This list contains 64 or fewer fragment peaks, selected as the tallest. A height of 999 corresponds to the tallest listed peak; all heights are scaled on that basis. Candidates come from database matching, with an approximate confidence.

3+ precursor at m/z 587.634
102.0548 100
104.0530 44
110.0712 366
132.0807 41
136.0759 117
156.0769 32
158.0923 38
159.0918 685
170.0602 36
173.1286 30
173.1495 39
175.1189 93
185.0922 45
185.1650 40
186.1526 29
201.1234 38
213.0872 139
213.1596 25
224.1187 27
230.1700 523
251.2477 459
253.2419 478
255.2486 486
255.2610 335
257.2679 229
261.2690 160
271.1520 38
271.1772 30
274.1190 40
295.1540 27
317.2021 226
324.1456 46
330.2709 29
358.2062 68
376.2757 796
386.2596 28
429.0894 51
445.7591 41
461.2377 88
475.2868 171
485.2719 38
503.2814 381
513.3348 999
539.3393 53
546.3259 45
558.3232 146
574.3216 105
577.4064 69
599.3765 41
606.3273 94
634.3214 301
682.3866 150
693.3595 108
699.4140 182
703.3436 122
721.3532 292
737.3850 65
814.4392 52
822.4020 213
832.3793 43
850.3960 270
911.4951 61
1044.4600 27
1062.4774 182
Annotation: 102.0548 is immonium E, 104.0530 is immonium M, 110.0712 is immonium H, 159.0918 is immonium W, 185.0922 is PD-CO internal, 213.0872 is PD internal, 230.1700 is cleaved tag, 317.2021 is b1, 324.1456 is WH internal, 376.2757 is y1, 475.2868 is a2, 485.2719 is b2-H2O, 503.2814 is b2, 513.3348 is y2, 606.3273 is a3, 634.3214 is b3, 682.3866 is y3-NH3, 693.3595 is a4, 699.4140 is y3, 703.3436 is b4-H2O, 721.3532 is b4, 814.4392 is y4, 822.4020 is a5, 832.3793 is b5-H2O, 850.3960 is b5, 911.4951 is y5, 1044.4600 is b7-H2O, 1062.4774 is b7
Assignment: (+229.16)-SWMSEPDWHK(+229.16)
Confidence in the match: very high, 99%
Could also be: none in contention
Protein match: phosphoenolpyruvate carboxykinase (GTP) (A0A3Q2FEZ2) | Location: 123-132 | Organism: Cyprinodon variegatus | Measured neutral mass: 1759.880 Da | Cleavage: one end was not made by the enzyme

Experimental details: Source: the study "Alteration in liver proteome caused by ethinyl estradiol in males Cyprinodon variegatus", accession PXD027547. Taxon: Cyprinodon variegatus. The digestion used trypsin. MS/MS acquired on LTQ Orbitrap Elite.